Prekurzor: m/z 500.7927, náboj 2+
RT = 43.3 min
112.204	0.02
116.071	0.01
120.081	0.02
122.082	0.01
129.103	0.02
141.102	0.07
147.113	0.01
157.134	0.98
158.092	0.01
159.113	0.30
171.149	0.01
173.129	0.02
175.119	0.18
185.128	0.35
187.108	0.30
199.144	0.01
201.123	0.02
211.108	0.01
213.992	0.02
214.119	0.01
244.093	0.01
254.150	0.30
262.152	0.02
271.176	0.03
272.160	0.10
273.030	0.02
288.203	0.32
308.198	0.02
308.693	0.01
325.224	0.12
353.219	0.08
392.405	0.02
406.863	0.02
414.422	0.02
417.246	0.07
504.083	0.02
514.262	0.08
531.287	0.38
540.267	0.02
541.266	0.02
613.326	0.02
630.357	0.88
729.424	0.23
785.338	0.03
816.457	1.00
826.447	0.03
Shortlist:
  ALSVVNQ(+0.98)LR	99%
PTMs: deamidation on Q7; Formula: C43H77N13O14; Calculated mass: 999.5713 Da; Mass error: -0.4 ppm; Explained intensity: 91%; Bond coverage: 7 of 8; Protein match: Armadillo repeat-containing protein 1 (ARMC1, Q9NVT9); Observed mass: 999.571 Da
Fragment matches:
157.134: a2
158.092: y1-NH3
159.113: int. SV-CO
171.149: int. VV-CO
173.129: int. LS-CO
175.119: y1
185.128: b2
187.108: int. SV
199.144: int. VV
201.123: int. LS
214.119: int. VN
244.093: int. NQ(+0.98)
254.150: b3-H2O
271.176: y2-NH3
272.160: b3
288.203: y2
353.219: b4-H2O
417.246: y3
514.262: y4-NH3
531.287: y4
613.326: y5-NH3
630.357: y5
729.424: y6
816.457: y7

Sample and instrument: Sampled organism(s): Homo sapiens. Fragmentation | HCD.